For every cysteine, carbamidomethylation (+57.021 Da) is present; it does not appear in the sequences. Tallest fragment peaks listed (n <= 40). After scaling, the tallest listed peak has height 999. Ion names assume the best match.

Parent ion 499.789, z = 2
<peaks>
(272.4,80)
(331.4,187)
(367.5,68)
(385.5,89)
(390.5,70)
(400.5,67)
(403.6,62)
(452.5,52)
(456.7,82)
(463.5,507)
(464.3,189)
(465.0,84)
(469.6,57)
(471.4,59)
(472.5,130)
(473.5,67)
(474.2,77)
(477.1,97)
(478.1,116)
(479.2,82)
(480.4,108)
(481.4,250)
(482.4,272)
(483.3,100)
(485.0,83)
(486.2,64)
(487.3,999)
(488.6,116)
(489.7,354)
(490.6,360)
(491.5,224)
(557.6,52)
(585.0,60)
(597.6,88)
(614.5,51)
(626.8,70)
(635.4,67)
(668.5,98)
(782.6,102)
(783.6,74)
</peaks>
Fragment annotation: none made
Sequences that fit: no peptide assigned
Neutral mass: 997.563 Da

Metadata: The sample was prepared from Homo sapiens. Experimental condition: material: carotid atherosclerotic plaque tissue; clinical group: carotid atherosclerosis; method: SDS-PAGE in-gel tryptic digest, label-free LC-MS/MS; fraction: gel band 1. The protease used was trypsin. Peptides were fragmented with CID. Fragments were measured at unit resolution, so match them within 0.5 m/z.